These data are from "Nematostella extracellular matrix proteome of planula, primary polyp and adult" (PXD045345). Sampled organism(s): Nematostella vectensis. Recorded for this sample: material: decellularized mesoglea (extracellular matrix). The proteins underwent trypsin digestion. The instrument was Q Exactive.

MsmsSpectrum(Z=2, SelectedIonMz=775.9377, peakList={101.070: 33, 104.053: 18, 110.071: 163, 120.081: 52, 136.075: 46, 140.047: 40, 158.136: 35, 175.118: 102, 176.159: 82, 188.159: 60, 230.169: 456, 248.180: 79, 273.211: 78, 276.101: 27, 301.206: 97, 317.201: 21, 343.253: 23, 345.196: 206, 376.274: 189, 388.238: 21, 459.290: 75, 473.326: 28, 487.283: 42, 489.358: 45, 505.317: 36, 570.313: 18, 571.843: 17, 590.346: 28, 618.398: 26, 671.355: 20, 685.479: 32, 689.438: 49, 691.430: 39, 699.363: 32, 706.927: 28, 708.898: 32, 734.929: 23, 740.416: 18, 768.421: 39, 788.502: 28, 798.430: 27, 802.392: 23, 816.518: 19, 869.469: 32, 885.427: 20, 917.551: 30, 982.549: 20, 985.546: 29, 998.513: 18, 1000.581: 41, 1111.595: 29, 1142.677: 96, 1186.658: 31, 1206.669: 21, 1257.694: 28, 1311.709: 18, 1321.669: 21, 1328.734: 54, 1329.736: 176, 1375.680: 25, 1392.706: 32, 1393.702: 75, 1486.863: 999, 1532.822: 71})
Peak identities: 376.27 (y1 +K(+229.16)), 505.32 (y2 +E), 618.40 (y3 +L), 689.44 (y4 +A), 788.50 (y5 +V), 917.55 (y6 +E), 301.21 (b1 +(+229.16)-A), 487.28 (b2 +W), 1000.58 (y7-CH4SO), 1186.66 (y8-CH4SO), 699.36 (b4-CH4SO), 798.43 (b5-CH4SO), 869.47 (b6-CH4SO), 982.55 (b7-CH4SO), 1111.60 (b8-CH4SO), 273.21 (a1), 459.29 (a2), 104.05 (imm. M), 230.17 (cleaved tag)
Peptide call: (+229.16)-AWM(+15.99)EVALEK(+229.16)
Certainty: secure, 99%
Mods: a TMT 6/10/11-plex tag on the N-terminus, oxidation on M3 and a TMT 6/10/11-plex tag on K9
Formula: C65[13C]8H117N13[15N]2O19S
Calculated monoisotopic mass: 1549.8580 Da
Precursor error: +1.8 ppm
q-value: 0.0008
Protein match: procollagen-proline 4-dioxygenase (NEMVEDRAFT_v1g120225, A7SJ24)
Taxon: Nematostella vectensis
Precursor neutral mass: 1549.861 Da